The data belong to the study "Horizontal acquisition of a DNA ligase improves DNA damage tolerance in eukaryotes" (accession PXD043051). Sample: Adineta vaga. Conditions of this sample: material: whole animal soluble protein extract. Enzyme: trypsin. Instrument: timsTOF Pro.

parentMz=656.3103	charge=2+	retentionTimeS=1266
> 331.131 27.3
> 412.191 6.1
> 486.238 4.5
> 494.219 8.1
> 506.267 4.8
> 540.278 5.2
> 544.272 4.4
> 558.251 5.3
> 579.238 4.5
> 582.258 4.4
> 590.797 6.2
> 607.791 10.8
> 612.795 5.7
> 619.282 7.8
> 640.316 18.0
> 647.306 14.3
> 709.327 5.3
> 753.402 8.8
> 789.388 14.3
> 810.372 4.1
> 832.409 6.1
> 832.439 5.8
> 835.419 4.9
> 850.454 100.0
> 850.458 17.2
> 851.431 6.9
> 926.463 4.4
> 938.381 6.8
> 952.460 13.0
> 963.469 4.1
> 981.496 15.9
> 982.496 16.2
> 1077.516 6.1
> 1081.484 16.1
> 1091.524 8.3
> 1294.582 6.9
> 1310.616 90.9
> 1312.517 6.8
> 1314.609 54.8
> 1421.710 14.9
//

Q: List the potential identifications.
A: SDQMPIVDNHR (confidence 0.99)

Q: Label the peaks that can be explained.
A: y5 (640.32); y6 (753.40); y7 (850.45); y8 (981.50); y10^2 (612.80); y7-H2O (832.44); prec-H2O^2 (647.31); y8+i (982.50)

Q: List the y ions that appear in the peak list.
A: y5, y6, y7, y8 and y10.

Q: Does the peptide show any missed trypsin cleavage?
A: Zero.

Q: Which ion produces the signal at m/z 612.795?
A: The peak at m/z 612.795 is assigned to y10^2, which represents the last 10 residues (DQMPIVDNHR), charge 2+.